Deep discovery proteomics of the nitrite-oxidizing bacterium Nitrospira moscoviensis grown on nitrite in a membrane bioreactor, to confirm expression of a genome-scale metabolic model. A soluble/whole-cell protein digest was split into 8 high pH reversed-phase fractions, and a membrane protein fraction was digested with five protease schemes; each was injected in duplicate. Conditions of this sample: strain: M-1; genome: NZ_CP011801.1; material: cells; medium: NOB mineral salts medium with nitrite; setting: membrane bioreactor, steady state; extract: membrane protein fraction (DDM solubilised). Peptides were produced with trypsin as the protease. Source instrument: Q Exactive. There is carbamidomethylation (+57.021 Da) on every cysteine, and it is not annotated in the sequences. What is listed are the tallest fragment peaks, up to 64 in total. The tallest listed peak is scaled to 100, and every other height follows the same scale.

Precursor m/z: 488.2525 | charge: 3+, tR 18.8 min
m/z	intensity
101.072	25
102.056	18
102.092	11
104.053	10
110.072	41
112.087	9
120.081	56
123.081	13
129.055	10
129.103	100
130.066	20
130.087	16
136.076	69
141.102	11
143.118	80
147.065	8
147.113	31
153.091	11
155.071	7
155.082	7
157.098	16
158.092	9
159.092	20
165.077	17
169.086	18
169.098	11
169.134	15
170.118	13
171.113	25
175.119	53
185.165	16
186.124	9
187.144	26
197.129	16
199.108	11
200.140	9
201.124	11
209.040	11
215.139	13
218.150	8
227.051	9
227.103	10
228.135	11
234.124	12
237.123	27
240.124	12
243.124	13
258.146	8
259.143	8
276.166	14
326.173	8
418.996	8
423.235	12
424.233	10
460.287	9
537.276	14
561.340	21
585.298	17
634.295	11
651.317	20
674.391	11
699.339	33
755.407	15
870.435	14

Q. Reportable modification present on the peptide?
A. No, nothing to report.

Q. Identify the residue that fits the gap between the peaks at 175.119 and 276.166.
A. A difference of 101.047 is observed; it matches threonine (T), residue mass 101.048.

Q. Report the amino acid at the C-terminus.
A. Residue: arginine (R).

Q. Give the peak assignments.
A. 175.119 -> y1; 276.166 -> y2; 423.235 -> y3; 537.276 -> y4; 651.317 -> y5; 585.298 -> b5; 699.339 -> b6; 158.092 -> y1-NH3; 259.143 -> y2-NH3; 634.295 -> y5-NH3; 102.056 -> E immonium; 112.087 -> R-NH3 immonium; 120.081 -> F immonium

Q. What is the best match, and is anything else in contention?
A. ARIEDNLNNFTR
How sure: near certain, 99%

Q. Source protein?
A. Bifunctional chorismate mutase/prephenate dehydratase (pheA, A0A0K2G777), residues 249 to 260.

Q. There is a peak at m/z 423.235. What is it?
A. Identity of m/z 423.235: y3 - the last 3 residues (FTR), charge 1+.

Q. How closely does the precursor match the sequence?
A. With a calculated m/z of 488.2514, the error comes to +2.2 ppm.

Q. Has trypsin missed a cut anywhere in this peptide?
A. The sequence shows 1: after R2.